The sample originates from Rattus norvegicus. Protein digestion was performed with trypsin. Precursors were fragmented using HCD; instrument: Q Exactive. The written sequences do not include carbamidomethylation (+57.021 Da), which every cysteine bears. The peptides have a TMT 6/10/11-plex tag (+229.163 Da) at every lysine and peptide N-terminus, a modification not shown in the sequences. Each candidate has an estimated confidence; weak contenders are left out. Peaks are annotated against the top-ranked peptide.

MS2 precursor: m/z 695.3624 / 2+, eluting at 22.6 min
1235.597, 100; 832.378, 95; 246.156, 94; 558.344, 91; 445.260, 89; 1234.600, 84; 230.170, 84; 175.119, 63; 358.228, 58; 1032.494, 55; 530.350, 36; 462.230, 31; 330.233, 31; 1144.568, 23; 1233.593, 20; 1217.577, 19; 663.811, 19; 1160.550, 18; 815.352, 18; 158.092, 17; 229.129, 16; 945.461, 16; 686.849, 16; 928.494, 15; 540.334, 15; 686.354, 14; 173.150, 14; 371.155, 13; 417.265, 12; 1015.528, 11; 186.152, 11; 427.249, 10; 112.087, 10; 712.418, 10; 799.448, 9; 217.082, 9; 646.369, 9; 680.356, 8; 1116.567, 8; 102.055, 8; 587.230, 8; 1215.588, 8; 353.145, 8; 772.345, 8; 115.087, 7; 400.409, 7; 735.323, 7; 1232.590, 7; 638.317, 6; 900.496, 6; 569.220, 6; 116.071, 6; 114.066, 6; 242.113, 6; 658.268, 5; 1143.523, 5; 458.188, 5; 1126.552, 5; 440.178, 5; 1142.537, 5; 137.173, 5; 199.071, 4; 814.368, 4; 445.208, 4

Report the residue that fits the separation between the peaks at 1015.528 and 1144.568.
Spacing 129.040 -> glutamate (E), residue mass 129.043.

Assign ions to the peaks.
imm(E) 102.055, imm(R-NH3) 112.087, y1-NH3 158.092, y1 175.119, internal SE-H2O 199.071, internal SE 217.082, y2-NH3 229.129, intact tag 230.170, internal PGS 242.113, y2 246.156, a1 330.233, b1 358.228, internal PGSE 371.155, a2 417.265, b2-H2O 427.249, y4-NH3 445.208, b2 445.260, internal PGSES 458.188, y4 462.230, a3 530.350, b3-H2O 540.334, b3 558.344, internal PGSESE 587.230, parent-H2O²⁺ 686.354, parent-NH3²⁺ 686.849, b5 712.418, y7 735.323, b6 799.448, y8-H2O 814.368, y8-NH3 815.352, y8 832.378, a7 900.496, b7 928.494, y9 945.461, b8 1015.528, y10 1032.494, a9 1116.567, b9-H2O 1126.552, b9 1144.568

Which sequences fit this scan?
QSLPGSESEAR (almost certain, 99%)

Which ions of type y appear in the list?
y1, y2, y4, y7, y8, y9 and y10.

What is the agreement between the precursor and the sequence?
The computed m/z is 695.3622; the error is therefore +0.3 ppm.